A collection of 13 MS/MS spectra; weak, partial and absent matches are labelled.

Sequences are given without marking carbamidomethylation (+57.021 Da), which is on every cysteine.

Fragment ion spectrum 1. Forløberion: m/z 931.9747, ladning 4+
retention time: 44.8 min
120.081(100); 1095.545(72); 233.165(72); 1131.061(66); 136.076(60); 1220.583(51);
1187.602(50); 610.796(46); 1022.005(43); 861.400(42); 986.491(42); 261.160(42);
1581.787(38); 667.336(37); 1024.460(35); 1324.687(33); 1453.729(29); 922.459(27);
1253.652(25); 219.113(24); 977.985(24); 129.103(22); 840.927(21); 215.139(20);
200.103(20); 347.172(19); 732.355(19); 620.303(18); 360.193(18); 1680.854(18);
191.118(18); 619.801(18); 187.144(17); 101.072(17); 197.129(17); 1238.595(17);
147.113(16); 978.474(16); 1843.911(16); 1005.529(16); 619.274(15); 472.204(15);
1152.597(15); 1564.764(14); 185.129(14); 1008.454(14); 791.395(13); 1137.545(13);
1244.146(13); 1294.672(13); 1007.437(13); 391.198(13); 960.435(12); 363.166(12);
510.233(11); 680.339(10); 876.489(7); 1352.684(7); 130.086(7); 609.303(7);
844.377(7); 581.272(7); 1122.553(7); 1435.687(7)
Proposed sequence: FIEDNIEYITIIAFAQYVQEATFEEMEKLVK
Match confidence: confident
Modifications: none
Calculated monoisotopic mass: 3723.8634 Da
Precursor mass error: +1.7 ppm
Species: Homo sapiens
Precursor neutral mass: 3723.870 Da
Peak labels: 101.07 = immonium Q, 120.08 = immonium F, 129.10 = y1-H2O, 130.09 = y1-NH3, 136.08 = immonium Y, 147.11 = y1, 185.13 = internal-IA, 187.14 = internal-IT-CO, 191.12 = internal-AF-CO, 197.13 = internal-IT-H2O, 200.10 = internal-AQ, 215.14 = internal-IT, 219.11 = internal-AF, 233.17 = a2, 261.16 = b2, 347.17 = internal-FAQ, 363.17 = internal-AQY, 391.20 = internal-QYV, 472.20 = internal-IEDN, 510.23 = internal-FAQY, 619.27 = b5, 732.36 = b6, 791.40 = y13 2+, 840.93 = y14 2+, 844.38 = b7-NH3, 861.40 = b7, 876.49 = y7, 922.46 = y15 2+, 977.99 = y16-NH3 2+, 986.49 = y16 2+, 1005.53 = y8, 1007.44 = b8-NH3, 1022.01 = y17 2+, 1024.46 = b8, 1095.55 = y18 2+, 1122.55 = y19-NH3 2+, 1131.06 = y19 2+, 1137.55 = b9, 1152.60 = y9, 1187.60 = y20 2+, 1220.58 = b10-H2O, 1238.60 = b10, 1244.15 = y21 2+, 1253.65 = y10, 1294.67 = y22 2+, 1324.69 = y11, 1453.73 = y12, 1564.76 = y13-NH3, 1581.79 = y13, 1680.85 = y14, 1843.91 = y15

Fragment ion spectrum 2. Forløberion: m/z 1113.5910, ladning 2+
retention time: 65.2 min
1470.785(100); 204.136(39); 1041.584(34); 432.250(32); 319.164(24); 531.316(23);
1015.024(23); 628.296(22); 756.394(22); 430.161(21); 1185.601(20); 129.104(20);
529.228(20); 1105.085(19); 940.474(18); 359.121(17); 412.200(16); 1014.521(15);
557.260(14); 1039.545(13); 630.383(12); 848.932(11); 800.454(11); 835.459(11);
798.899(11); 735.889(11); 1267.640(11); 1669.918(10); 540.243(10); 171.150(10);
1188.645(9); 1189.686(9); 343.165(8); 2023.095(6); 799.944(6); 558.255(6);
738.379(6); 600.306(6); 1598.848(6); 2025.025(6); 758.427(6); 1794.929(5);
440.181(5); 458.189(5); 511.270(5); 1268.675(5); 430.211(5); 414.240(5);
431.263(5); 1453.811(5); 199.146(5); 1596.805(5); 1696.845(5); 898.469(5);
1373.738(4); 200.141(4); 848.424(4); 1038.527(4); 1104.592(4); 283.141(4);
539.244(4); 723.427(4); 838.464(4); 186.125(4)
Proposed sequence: VVGGEDAKPGQFPWQVVLN(deam)GK
Match confidence: confident
Modifications: deamidation on N19
Calculated monoisotopic mass: 2225.1481 Da
Precursor mass error: +8.7 ppm
Species: Homo sapiens
Precursor neutral mass: 2225.167 Da
Peak labels: 129.10 = y1-H2O, 171.15 = a2, 186.13 = y2-H2O, 199.15 = b2, 200.14 = internal-AK, 204.14 = y2, 283.14 = internal-PGQ, 319.16 = y3, 343.17 = internal-VGGE, 359.12 = internal-GGED, 412.20 = internal-PWQ, 414.24 = y4-H2O, 430.21 = internal-PGQF, 432.25 = y4, 511.27 = internal-PWQV, 531.32 = y5, 539.24 = b6-H2O, 557.26 = b6, 600.31 = a7, 628.30 = b7, 630.38 = y6, 723.43 = internal-PWQVVL, 735.89 = y13 2+, 738.38 = b8-H2O, 756.39 = b8, 798.90 = b15 2+, 799.94 = y14 2+, 835.46 = y15 2+, 848.42 = b16 2+, 1014.52 = y19 2+, 1015.02 = y19 2+ isotope, 1038.53 = b11, 1041.58 = y9, 1104.59 = parent-H2O 2+, 1105.09 = parent-NH3 2+, 1185.60 = b12, 1188.65 = y10, 1373.74 = y12, 1470.79 = y13, 1596.81 = b15, 1669.92 = y15, 1794.93 = b17

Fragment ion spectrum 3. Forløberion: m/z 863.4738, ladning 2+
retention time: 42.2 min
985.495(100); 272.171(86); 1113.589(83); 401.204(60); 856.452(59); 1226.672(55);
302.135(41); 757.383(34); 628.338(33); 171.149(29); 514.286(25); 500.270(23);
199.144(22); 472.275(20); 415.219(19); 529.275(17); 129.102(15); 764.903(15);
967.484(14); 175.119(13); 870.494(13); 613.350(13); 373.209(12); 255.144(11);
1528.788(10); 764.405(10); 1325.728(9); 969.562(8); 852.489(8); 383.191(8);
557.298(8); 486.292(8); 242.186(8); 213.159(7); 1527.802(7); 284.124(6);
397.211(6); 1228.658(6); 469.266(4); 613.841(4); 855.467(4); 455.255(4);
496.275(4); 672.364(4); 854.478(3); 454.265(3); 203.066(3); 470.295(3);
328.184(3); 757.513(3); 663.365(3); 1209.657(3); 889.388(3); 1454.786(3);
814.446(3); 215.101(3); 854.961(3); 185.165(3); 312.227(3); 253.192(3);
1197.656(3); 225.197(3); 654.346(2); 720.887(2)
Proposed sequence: VVSDVLKEVEVQEPR
Match confidence: confident
Modifications: none
Calculated monoisotopic mass: 1724.9309 Da
Precursor mass error: +1.3 ppm
Precursor neutral mass: 1724.933 Da
Peak labels: 171.15 = a2, 175.12 = y1, 185.17 = internal-VL-CO, 199.14 = b2, 203.07 = internal-SD, 213.16 = internal-VL, 215.10 = internal-DV, 242.19 = internal-LK, 255.14 = y2-NH3, 272.17 = y2, 284.12 = internal-VSD-H2O, 302.14 = internal-VSD, 328.18 = internal-DVL, 373.21 = a4, 383.19 = b4-H2O, 401.20 = b4, 415.22 = internal-SDVL, 470.30 = internal-VLKE, 472.28 = a5, 500.27 = b5, 529.28 = y4, 557.30 = y9 2+, 613.35 = b6, 613.84 = y10 2+, 628.34 = y5, 663.37 = b12 2+, 720.89 = y12 2+, 757.38 = y6, 764.41 = y13 2+, 764.90 = y13 2+ isotope, 852.49 = b8-H2O, 854.96 = parent-NH3 2+, 855.47 = parent-NH3 2+ isotope, 856.45 = y7, 870.49 = b8, 967.48 = y8-H2O, 969.56 = b9, 985.50 = y8, 1113.59 = y9, 1209.66 = y10-NH3, 1226.67 = y10, 1325.73 = b12, 1527.80 = y13

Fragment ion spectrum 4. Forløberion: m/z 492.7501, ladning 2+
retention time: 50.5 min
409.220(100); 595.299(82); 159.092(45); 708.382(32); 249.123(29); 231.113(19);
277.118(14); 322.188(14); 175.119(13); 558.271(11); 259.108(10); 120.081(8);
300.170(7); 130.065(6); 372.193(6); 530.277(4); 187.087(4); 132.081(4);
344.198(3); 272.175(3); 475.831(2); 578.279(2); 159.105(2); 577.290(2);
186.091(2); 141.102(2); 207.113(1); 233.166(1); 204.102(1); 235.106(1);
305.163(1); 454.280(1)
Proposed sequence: Q(deam)FLWSFR
Match confidence: confident
Modifications: deamidation on Q1
Calculated monoisotopic mass: 983.4865 Da
Precursor mass error: -0.9 ppm
Precursor neutral mass: 983.486 Da
Peak labels: 120.08 = immonium F, 159.09 = immonium W, 175.12 = y1, 207.11 = internal-SF-CO, 235.11 = internal-SF, 249.12 = a2, 259.11 = b2-H2O, 272.18 = internal-LW-CO, 277.12 = b2, 300.17 = internal-LW, 305.16 = y2-NH3, 322.19 = y2, 372.19 = b3-H2O, 409.22 = y3, 558.27 = b4-H2O, 577.29 = y4-H2O, 595.30 = y4, 708.38 = y5

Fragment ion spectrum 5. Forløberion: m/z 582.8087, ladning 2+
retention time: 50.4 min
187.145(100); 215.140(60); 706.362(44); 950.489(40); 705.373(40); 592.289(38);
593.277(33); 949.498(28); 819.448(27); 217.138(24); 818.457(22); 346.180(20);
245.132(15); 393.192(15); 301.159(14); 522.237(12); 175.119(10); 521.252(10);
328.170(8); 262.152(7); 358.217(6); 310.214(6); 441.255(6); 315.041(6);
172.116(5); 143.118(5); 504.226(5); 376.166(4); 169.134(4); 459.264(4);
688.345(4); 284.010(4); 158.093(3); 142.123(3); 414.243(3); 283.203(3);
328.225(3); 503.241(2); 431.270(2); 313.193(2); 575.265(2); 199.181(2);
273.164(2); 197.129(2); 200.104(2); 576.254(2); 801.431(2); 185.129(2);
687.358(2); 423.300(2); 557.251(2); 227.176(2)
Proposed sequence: TLMLLAQMSR as its M+1 isotope
Match confidence: likely
Alternative assignments: TLMLLAQ(deam)MSR (unlikely)
A deamidated peptide is hard to tell from a heavier isotope of the unmodified one.
Species: Homo sapiens
Precursor neutral mass: 1163.603 Da (M+1 peak)
Peak labels, assuming the first: 158.09 = y1-NH3, 175.12 = y1, 185.13 = internal-LA, 187.15 = a2, 197.13 = b2-H2O, 199.18 = internal-LL-CO, 200.10 = internal-AQ, 215.14 = b2, 217.14 = internal-LM-CO, 227.18 = internal-LL, 245.13 = internal-LM, 262.15 = y2, 328.17 = b3-H2O, 346.18 = b3, 358.22 = internal-LML, 376.17 = y3-NH3, 393.19 = y3, 431.27 = a4, 441.26 = b4-H2O, 459.26 = b4, 503.24 = y4-H2O, 504.23 = y4-NH3, 521.25 = y4, 575.27 = y5-NH3, 592.29 = y5, 687.36 = y6-H2O, 688.35 = y6-NH3, 705.37 = y6, 801.43 = y7-NH3, 818.46 = y7, 949.50 = y8

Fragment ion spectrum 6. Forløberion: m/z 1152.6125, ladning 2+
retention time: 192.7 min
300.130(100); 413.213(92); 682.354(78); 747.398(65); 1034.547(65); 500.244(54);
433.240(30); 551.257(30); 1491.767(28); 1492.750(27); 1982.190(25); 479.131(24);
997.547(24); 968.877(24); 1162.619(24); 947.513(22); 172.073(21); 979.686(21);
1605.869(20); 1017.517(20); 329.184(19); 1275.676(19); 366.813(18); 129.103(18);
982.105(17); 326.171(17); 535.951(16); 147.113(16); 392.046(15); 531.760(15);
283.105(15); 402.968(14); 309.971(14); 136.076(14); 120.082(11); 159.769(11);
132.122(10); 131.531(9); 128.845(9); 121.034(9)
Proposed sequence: (carb)-QQLSSLITDLQSSISNLSQAK
Match confidence: confident
Modifications: carbamylation on the N-terminus
Calculated monoisotopic mass: 2303.1969 Da
Precursor mass error: +5.9 ppm
Species: Homo sapiens
Precursor neutral mass: 2303.210 Da
Peak labels: 129.10 = y1-H2O, 147.11 = y1, 172.07 = b1, 283.11 = b2-NH3, 300.13 = b2, 329.18 = y3-NH3, 413.21 = b3, 433.24 = y4, 500.24 = b4, 682.35 = b6-H2O, 747.40 = y7, 947.51 = y9, 1017.52 = y10-NH3, 1034.55 = y10, 1162.62 = y11, 1275.68 = y12, 1491.77 = y14

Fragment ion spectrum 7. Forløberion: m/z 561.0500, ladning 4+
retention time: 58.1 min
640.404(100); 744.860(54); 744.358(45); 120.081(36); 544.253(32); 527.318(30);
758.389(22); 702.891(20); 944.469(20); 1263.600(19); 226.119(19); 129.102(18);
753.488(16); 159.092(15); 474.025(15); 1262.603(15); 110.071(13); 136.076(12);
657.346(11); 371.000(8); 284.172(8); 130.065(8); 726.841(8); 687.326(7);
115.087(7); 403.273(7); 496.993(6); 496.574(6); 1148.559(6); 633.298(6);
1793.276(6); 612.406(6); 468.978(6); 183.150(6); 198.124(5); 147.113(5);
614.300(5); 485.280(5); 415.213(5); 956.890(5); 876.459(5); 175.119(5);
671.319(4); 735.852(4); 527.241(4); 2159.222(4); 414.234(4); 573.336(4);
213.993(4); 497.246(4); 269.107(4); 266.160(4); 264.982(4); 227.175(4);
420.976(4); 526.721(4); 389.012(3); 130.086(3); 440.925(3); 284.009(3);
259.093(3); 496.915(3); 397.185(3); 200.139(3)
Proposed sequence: KGEVLLIPQN(deam)GFWTLEMHK
Match confidence: possible
Alternative assignments: KGEVLLIPQNGFWTLEMHK as its M+1 isotope (possible); KGEVLLIPQ(deam)NGFWTLEMHK (unlikely)
Species: Homo sapiens
Precursor neutral mass: 2240.171 Da
Peak labels, assuming the first: 110.07 = immonium H, 120.08 = immonium F, 129.10 = y1-H2O, 130.09 = y1-NH3, 147.11 = y1, 159.09 = immonium W, 198.12 = internal-PQ-CO, 226.12 = internal-PQ, 227.18 = internal-LL, 266.16 = y2-H2O, 269.11 = internal-MH, 284.17 = y2, 414.23 = b4, 415.21 = y3, 527.32 = b5, 544.25 = y4, 612.41 = a6, 640.40 = b6, 657.35 = y5, 687.33 = y11-H2O 2+, 735.85 = y12-H2O 2+, 744.86 = y12 2+, 753.49 = b7, 758.39 = y6, 944.47 = y7, 1148.56 = y9, 1263.60 = y10

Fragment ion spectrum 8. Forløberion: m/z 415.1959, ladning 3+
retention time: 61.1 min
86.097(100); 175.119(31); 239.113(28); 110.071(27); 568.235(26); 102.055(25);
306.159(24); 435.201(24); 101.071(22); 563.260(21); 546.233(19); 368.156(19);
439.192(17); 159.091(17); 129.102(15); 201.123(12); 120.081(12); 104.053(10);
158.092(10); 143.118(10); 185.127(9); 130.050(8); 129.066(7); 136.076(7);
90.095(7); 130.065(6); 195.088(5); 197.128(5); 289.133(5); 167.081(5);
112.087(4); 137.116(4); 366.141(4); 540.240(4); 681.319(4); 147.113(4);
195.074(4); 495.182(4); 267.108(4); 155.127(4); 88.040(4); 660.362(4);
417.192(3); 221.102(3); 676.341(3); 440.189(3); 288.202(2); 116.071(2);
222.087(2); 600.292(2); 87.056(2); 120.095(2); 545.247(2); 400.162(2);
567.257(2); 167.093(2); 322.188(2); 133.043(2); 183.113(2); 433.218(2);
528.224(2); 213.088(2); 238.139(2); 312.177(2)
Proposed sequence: THEAQ(deam)IQEMR
Match confidence: confident
Modifications: deamidation on Q5
Calculated monoisotopic mass: 1242.5663 Da
Precursor mass error: -0.3 ppm
Species: Homo sapiens
Precursor neutral mass: 1242.566 Da
Peak labels: 86.10 = immonium L/I, 101.07 = immonium Q, 102.06 = immonium E, 104.05 = immonium M, 110.07 = immonium H, 112.09 = immonium R-NH3, 158.09 = y1-NH3, 175.12 = y1, 221.10 = b2-H2O, 239.11 = b2, 267.11 = internal-HE, 289.13 = y2-NH3, 306.16 = y2, 368.16 = b3, 417.19 = y3-H2O, 435.20 = y3, 439.19 = b4, 540.24 = a5, 545.25 = y4-H2O, 546.23 = y4-NH3, 563.26 = y4, 568.24 = b5, 676.34 = y5, 681.32 = b6

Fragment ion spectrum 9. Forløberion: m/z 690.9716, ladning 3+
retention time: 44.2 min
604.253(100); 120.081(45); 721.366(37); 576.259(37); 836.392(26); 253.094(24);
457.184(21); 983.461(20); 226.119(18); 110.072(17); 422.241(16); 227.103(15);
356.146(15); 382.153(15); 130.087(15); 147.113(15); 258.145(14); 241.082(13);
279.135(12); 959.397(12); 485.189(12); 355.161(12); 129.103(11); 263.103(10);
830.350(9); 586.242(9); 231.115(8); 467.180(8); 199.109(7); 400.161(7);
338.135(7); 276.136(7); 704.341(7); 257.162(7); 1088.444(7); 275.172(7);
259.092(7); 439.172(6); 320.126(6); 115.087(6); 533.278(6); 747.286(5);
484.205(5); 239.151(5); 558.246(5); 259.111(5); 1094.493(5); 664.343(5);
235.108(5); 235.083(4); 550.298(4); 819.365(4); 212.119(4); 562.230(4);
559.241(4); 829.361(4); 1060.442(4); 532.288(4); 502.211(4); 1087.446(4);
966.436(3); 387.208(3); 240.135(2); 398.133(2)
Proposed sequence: HDFGFPQEEFDGNQFQK as its M+1 isotope
Match confidence: likely
Alternative assignments: HDFGFPQ(deam)EEFDGNQFQK (unlikely)
A deamidated peptide is hard to tell from a heavier isotope of the unmodified one.
Precursor neutral mass: 2069.893 Da (M+1 peak)
Peak labels, assuming the first: 110.07 = immonium H, 120.08 = immonium F, 129.10 = y1-H2O, 130.09 = y1-NH3, 147.11 = y1, 226.12 = internal-PQ, 235.08 = b2-H2O, 235.11 = internal-DF-CO, 241.08 = internal-EE-H2O, 253.09 = b2, 257.16 = y2-H2O, 258.15 = y2-NH3, 259.09 = internal-EE, 263.10 = internal-DF, 275.17 = y2, 276.14 = internal-QF, 320.13 = internal-DFG, 355.16 = internal-PQE, 382.15 = b3-H2O, 400.16 = b3, 422.24 = y3, 439.17 = b4-H2O, 457.18 = b4, 484.21 = internal-PQEE, 532.29 = y4-H2O, 533.28 = y4-NH3, 550.30 = y4, 576.26 = a5, 586.24 = b5-H2O, 604.25 = b5, 664.34 = y5, 704.34 = y6-NH3, 721.37 = y6, 819.37 = y7-NH3, 829.36 = b7, 836.39 = y7, 966.44 = y8-NH3, 983.46 = y8, 1087.45 = b9, 1088.44 = b9 isotope, 1094.49 = y9-H2O

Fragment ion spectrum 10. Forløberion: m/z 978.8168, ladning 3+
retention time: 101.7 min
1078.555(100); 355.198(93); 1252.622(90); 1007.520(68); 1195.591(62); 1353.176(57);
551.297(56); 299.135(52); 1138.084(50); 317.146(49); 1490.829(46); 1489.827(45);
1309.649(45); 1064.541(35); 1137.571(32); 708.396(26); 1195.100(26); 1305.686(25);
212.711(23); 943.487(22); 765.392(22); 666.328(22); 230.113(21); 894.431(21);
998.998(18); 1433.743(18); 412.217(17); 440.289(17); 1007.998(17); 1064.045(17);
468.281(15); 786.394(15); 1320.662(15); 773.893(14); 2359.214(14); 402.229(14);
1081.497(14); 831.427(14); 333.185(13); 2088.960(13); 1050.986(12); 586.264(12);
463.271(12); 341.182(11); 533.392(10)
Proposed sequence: TGASIDDFIQSVEHQNIALEVDAFGTR as its M+1 isotope
Match confidence: likely
Alternative assignments: TGASIDDFIQ(deam)SVEHQNIALEVDAFGTR (unlikely)
A deamidated peptide is hard to tell from a heavier isotope of the unmodified one.
Species: Homo sapiens
Precursor neutral mass: 2933.429 Da (M+1 peak)
Peak labels, assuming the first: 230.11 = b3, 299.14 = b4-H2O, 317.15 = b4, 333.19 = y3, 412.22 = b5-H2O, 551.30 = y5, 666.33 = y6, 765.39 = y7, 894.43 = y8, 943.49 = y17 2+, 999.00 = y18-NH3 2+, 1007.52 = y9, 1064.05 = y19 2+, 1064.54 = y19 2+ isotope, 1078.56 = y10, 1137.57 = y20 2+, 1195.10 = y21 2+, 1252.62 = y22 2+, 1305.69 = y12, 1433.74 = y13

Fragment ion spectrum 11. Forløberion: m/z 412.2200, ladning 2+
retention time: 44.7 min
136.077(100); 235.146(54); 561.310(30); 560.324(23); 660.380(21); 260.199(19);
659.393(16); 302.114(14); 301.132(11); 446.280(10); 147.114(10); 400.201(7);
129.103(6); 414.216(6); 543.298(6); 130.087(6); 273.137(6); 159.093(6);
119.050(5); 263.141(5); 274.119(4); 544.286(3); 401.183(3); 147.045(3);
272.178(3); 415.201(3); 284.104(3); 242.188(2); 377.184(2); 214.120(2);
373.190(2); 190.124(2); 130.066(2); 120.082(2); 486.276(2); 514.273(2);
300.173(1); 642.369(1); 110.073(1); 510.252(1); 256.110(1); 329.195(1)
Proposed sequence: YVN(deam)WIK
Match confidence: likely
Alternative assignments: YVNWIK as its M+1 isotope (unlikely)
A deamidated peptide is hard to tell from a heavier isotope of the unmodified one.
Precursor neutral mass: 822.425 Da
Peak labels, assuming the first: 129.10 = y1-H2O, 130.09 = y1-NH3, 136.08 = immonium Y, 147.11 = y1, 159.09 = immonium W, 235.15 = a2, 242.19 = y2-H2O, 260.20 = y2, 263.14 = b2, 272.18 = internal-WI-CO, 274.12 = internal-N(deam)W-CO, 300.17 = internal-WI, 302.11 = internal-N(deam)W, 401.18 = internal-VN(deam)W, 415.20 = internal-N(deam)WI, 446.28 = y3, 514.27 = internal-VN(deam)WI, 543.30 = y4-H2O, 544.29 = y4-NH3, 561.31 = y4, 660.38 = y5

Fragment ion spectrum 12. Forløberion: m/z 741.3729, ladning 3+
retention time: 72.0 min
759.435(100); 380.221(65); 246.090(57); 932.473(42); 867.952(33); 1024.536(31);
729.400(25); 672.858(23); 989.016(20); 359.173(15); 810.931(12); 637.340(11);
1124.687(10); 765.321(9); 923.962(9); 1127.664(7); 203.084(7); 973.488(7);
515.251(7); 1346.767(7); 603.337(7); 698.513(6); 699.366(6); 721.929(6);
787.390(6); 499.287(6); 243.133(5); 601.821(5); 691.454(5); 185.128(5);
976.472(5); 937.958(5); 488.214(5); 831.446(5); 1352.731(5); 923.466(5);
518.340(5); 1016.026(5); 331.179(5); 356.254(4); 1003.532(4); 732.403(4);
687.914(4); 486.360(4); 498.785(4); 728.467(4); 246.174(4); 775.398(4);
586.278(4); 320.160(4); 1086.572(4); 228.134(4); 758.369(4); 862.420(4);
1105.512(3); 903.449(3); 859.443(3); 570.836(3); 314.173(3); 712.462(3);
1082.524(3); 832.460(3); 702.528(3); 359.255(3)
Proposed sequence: (carb)-MALENYLAALQSDPPRPHR
Match confidence: confident
Modifications: carbamylation on the N-terminus
Calculated monoisotopic mass: 2221.1062 Da
Precursor mass error: -4.2 ppm
Species: Homo sapiens
Precursor neutral mass: 2221.097 Da
Peak labels: 185.13 = internal-AL, 243.13 = internal-LE, 246.09 = b2, 331.18 = a3, 359.17 = b3, 380.22 = y6 2+, 488.21 = b4, 601.82 = y10 2+, 637.34 = y11 2+, 672.86 = y12 2+, 729.40 = y13 2+, 759.44 = y6, 765.32 = b6, 810.93 = y14 2+, 859.44 = y15-NH3 2+, 867.95 = y15 2+, 923.47 = y16-H2O 2+, 923.96 = y16-NH3 2+, 932.47 = y16 2+, 989.02 = y17 2+, 1016.03 = y18-NH3 2+, 1024.54 = y18 2+

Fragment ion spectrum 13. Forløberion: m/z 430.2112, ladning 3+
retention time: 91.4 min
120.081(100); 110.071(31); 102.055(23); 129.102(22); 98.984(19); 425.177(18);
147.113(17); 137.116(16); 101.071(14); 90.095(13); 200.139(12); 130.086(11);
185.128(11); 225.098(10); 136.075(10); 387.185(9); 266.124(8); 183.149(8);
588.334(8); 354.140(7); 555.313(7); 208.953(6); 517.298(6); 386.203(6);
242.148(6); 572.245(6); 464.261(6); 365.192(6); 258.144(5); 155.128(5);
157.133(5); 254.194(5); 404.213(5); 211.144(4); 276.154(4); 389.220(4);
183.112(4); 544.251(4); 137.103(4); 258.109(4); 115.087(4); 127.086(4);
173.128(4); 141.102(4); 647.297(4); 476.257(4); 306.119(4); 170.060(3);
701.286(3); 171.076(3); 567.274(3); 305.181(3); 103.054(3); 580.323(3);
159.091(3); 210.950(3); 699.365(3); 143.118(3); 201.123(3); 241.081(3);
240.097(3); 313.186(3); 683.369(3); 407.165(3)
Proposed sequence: HSEAFEALQQ(deam)K
Match confidence: confident
Modifications: deamidation on Q10
Calculated monoisotopic mass: 1287.6095 Da
Precursor mass error: +1.7 ppm
Species: Homo sapiens
Precursor neutral mass: 1287.612 Da
Peak labels: 101.07 = immonium Q, 102.06 = immonium E, 110.07 = immonium H, 120.08 = immonium F, 129.10 = y1-H2O, 130.09 = y1-NH3, 147.11 = y1, 157.13 = internal-AL-CO, 185.13 = internal-AL, 225.10 = b2, 242.15 = internal-LQ, 258.11 = internal-QQ(deam), 258.14 = y2-H2O, 276.15 = y2, 313.19 = internal-ALQ, 354.14 = b3, 386.20 = y3-H2O, 387.19 = y3-NH3, 404.21 = y3, 407.17 = b4-H2O, 425.18 = b4, 517.30 = y4, 544.25 = a5, 567.27 = y10-H2O 2+, 572.25 = b5, 588.33 = y5, 699.37 = y6-H2O, 701.29 = b6

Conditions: Material from Homo sapiens was analysed. The sample was digested using trypsin. Fragmentation was carried out by HCD.